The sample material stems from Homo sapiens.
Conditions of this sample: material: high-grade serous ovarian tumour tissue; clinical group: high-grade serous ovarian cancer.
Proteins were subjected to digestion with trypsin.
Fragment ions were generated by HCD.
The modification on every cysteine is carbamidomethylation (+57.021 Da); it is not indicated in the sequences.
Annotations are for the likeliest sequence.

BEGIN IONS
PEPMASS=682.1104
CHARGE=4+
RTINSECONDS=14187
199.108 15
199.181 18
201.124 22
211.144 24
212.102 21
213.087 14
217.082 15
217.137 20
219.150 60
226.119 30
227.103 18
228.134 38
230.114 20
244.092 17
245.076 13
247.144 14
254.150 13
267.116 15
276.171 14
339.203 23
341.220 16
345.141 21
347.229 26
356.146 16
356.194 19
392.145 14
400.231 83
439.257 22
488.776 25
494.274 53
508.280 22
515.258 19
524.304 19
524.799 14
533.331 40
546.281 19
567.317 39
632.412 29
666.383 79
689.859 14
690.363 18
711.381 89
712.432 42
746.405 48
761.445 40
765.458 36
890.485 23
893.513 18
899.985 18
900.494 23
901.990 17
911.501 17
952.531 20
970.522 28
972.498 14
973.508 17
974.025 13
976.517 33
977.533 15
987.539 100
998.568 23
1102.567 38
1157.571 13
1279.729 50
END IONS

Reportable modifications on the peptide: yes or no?
No.

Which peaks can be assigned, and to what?
y3 347.229, y5 533.331, y7 761.445, y8 890.485, y9 987.539, y9++ 494.274, y10 1102.567, b2 211.144, b4 439.257, b5 567.317, b6 666.383, b7 765.458, b8 893.513, y9-NH3 970.522, b9-NH3 977.533, TQD internal 345.141, PEE internal 356.146

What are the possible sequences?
{"PLIDQVVQTALSETQDPEEVSVTVK": "high"}

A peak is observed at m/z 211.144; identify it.
The annotation at m/z 211.144 is b2, which stands for the first 2 residues (PL), charge 1+.

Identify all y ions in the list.
y3, y5, y7, y8, y9 and y10.